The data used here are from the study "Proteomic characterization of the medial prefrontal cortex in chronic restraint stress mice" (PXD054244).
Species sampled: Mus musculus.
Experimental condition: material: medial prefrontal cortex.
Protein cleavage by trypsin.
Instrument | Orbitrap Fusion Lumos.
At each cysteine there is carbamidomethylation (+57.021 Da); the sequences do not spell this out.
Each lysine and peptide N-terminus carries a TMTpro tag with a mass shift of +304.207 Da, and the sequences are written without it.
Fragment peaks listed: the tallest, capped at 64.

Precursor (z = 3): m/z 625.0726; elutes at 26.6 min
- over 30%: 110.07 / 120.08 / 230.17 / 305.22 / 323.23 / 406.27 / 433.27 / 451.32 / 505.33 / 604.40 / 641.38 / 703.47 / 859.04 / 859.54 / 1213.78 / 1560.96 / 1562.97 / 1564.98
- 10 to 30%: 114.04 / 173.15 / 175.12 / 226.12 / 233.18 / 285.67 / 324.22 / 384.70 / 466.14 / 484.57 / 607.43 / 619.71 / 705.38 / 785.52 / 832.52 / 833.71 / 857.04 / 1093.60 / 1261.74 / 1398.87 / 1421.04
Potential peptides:
* TVVVETGKK (confidence 99%)
Formula: C66[13C]21H152N14[15N]6O23
Precursor mass error: +5.0 ppm
Matched intensity: 28%
Bond coverage: 6 of 8
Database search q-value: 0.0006
Protein match: TOX high mobility group box family member 4 (Tox4, Q8BU11)
Order not shown by the fragments: T6-K8
Assignments:
451.32 y1 +K
406.27 b1 +T
505.33 b2 +V
604.40 b3 +V
703.47 b4 +V
832.52 b5 +E
305.22 whole tag